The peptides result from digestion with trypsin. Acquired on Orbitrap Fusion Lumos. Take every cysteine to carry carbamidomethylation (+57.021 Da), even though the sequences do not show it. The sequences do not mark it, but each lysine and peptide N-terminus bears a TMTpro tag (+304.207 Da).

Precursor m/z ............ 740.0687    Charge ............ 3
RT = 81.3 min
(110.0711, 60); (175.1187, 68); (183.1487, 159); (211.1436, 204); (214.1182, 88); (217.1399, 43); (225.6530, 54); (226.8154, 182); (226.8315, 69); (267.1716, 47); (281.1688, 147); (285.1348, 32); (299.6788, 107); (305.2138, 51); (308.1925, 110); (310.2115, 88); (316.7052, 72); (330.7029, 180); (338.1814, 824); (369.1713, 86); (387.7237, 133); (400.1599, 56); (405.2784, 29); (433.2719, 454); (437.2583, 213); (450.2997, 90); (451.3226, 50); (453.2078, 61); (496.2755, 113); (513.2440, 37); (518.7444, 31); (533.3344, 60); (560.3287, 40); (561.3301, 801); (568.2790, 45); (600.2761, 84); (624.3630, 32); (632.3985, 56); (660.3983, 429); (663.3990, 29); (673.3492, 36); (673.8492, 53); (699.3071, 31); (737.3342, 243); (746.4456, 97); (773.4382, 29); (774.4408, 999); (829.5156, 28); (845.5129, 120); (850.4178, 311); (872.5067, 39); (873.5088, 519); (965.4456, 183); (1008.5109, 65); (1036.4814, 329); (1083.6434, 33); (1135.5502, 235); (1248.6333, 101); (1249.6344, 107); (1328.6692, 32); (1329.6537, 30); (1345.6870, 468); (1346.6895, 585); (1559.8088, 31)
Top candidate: QQVNVPLVADIHFDYR (99%)
PTMs: only the fixed ones; Molecular formula: C95[13C]7H157N25[15N]2O28; Mass error: -1.1 ppm; Bonds covered: 15 of 15; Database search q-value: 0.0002; Order not fixed by the main ion series: none
What each peak is: 175.12 = y1, 338.18 = y2, 453.21 = y3, 600.28 = y4, 737.33 = y5, 369.17 = y5²⁺, 850.42 = y6, 965.45 = y7, 1036.48 = y8, 518.74 = y8²⁺, 1135.55 = y9, 568.28 = y9²⁺, 1248.63 = y10, 1345.69 = y11, 673.35 = y11²⁺, 433.27 = b1, 561.33 = b2, 660.40 = b3, 774.44 = b4, 873.51 = b5, 1083.64 = b7, 1328.67 = y11-NH3, 405.28 = a1, 533.33 = a2, 632.40 = a3, 746.45 = a4, 845.51 = a5, 183.15 = internal PL-CO, 211.14 = internal PL, 214.12 = internal VN, 285.13 = internal HF, 310.21 = internal VPL, 400.16 = internal HFD, 496.28 = internal PLVAD, 513.24 = internal DIHF, 110.07 = imm. H, 305.21 = intact tag, 673.85 = y11²⁺ M+1, 1249.63 = y10 M+1, 1346.69 = y11 M+1